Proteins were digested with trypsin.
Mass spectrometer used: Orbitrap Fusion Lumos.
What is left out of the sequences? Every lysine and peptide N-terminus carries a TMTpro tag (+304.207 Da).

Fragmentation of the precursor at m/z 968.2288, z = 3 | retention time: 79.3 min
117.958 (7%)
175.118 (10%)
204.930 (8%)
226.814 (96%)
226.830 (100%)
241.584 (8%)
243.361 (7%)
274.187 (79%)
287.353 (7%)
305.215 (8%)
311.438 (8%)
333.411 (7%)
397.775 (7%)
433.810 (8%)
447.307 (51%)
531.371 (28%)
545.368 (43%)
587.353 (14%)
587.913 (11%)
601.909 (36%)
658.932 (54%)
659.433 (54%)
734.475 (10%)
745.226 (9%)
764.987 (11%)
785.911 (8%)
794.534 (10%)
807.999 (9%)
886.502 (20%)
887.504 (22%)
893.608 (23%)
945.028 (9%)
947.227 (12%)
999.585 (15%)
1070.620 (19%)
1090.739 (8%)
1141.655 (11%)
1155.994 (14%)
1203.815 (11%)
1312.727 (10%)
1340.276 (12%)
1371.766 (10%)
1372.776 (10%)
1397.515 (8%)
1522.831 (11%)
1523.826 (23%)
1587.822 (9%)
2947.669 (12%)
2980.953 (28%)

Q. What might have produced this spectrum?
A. {"GKVPVINPNSM[+15.9949]AALGIEVVDVR": "almost certain, 99%"}

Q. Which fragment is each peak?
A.
175.118,y1
274.187,y2
305.215,intact tag
397.775,b2^2
447.307,b3^2
545.368,b5^2
587.353,y5
601.909,b6^2
658.932,b7^2
659.433,b7^2 M+1
794.534,b2
807.999,b10^2
886.502,y8
887.504,y8 M+1
893.608,b3
999.585,y9
1070.620,y10
1141.655,y11
1522.831,y15-CH4SO

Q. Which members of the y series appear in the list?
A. y1, y2, y5, y8, y9, y10 and y11.

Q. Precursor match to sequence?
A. The theoretical value, m/z 968.2275, yields a relative error of +1.3 ppm.

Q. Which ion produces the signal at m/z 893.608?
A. For m/z 893.608, the assignment is b3: the first 3 residues (GKV), charge 1+.